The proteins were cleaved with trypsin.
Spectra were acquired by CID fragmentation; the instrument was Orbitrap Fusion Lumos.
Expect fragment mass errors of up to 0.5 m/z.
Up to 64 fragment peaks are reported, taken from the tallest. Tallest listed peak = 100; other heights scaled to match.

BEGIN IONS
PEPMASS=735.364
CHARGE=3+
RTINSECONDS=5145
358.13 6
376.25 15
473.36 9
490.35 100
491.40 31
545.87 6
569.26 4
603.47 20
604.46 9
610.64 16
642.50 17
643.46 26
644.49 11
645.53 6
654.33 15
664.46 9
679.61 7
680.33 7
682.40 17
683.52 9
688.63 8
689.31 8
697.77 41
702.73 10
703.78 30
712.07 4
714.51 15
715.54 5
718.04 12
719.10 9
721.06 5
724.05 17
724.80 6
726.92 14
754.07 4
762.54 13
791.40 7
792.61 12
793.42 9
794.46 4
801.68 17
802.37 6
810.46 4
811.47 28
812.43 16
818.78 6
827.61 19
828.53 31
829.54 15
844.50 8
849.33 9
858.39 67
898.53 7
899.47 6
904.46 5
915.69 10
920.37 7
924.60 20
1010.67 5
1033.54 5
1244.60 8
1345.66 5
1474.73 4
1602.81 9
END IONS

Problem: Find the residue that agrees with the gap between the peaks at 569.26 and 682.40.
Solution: Measured gap 113.14 versus residue mass 113.08: a match to leucine or isoleucine (L/I).

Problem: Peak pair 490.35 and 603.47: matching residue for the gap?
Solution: The interval measures 113.12 and matches leucine or isoleucine (L/I), residue mass 113.08.

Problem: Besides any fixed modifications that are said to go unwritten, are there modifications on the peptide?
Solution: Yep: a TMT 6/10/11-plex tag on K17.

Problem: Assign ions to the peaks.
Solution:
358.13: b3
376.25: y1
473.36: y2-NH3
490.35: y2
491.40: y2+i
545.87: y7(2+)
569.26: b5
603.47: y3
604.46: y3+i
610.64: y8(2+)
654.33: y9(2+) or a6
682.40: b6
683.52: b6+i
688.63: y10-H2O(2+)
697.77: y10(2+)
714.51: y4-NH3
715.54: y4-NH3+i
792.61: b14-H2O(2+)
801.68: b14(2+)
811.47: b7
812.43: b7+i
818.78: y12(2+)
898.53: b8

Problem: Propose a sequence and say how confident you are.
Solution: EDLPNLESSEETEQINK[+229.1629] (prob. 99%)